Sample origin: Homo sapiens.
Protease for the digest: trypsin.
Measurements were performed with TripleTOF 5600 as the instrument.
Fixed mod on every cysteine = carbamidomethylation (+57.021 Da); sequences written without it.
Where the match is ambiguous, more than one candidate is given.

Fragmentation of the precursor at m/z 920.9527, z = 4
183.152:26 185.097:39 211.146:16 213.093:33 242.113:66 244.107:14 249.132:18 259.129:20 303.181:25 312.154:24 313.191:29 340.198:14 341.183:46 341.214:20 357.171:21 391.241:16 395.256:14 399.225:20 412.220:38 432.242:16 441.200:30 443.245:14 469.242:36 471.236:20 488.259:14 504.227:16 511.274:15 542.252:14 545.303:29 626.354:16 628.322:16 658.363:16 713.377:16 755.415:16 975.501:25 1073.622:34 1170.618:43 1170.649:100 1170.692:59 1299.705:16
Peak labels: 242.113 -> b3 | 303.181 -> y2 | 312.154 -> PDV internal | 341.183 -> b4 | 399.225 -> PTLS internal | 412.220 -> b5 | 441.200 -> PDVE internal | 469.242 -> b6 | 545.303 -> y4 | 626.354 -> PTLSNI internal | 755.415 -> y13++ | 975.501 -> y17++ | 1170.649 -> y10 | 1299.705 -> y11
Suggested sequence: (+42.01)-AAGVAGWGVEAEEFEDAPDVEPLEPTLSNIIEQR, probability 90%
Modifications: acetylation on the N-terminus
Share of listed intensity explained: 46%
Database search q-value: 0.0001
From protein: ATPase GET3 (GET3, O43681)
Location: 2-35
Organism: Homo sapiens
Observed mass: 3679.782 Da